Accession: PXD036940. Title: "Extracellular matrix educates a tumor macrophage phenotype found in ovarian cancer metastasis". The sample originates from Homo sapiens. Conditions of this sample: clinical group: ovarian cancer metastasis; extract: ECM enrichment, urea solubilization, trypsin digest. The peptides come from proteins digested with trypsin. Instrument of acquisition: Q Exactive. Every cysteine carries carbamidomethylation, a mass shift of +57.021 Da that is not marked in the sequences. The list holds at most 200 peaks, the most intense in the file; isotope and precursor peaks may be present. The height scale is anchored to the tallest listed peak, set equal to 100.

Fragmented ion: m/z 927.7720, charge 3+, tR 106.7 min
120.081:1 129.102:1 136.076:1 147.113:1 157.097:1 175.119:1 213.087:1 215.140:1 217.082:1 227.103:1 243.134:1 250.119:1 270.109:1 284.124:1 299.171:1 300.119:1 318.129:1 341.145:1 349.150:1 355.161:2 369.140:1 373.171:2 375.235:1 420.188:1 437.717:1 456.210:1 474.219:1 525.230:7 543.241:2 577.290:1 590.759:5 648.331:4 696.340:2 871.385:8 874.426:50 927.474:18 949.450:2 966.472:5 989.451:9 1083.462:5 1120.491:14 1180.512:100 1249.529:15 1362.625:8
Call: IANYAYGNVGPDALIEMDPEASDLSR, 90%
Precursor error: -0.8 ppm; Bonds covered: 12 of 25; Observed mass: 2780.294 Da; Peptide ends: one end was not made by the enzyme; Stretches of unproven order: I1-N3, Y4-Y6, G7-V9, G10-L14, P19-E20, S22-D23, L24-S25
Matched peaks: 129.102 int(VG-CO); 136.076 imm(Y); 157.097 int(VG); 175.119 y1; 213.087 int(PD); 215.140 int(IE-CO); 227.103 int(PE); 243.134 int(IE); 270.109 int(GPD); 284.124 int(PDA); 299.171 b3; 341.145 int(GPDA); 349.150 int(ANY); 375.235 y3; 420.188 int(ANYA); 437.717 y8 2+; 577.290 y5; 648.331 y6; 696.340 b6; 871.385 y16-NH3 2+; 874.426 y8; 949.450 b9-NH3; 966.472 b9; 989.451 y9; 1120.491 y10; 1249.529 y11; 1362.625 y12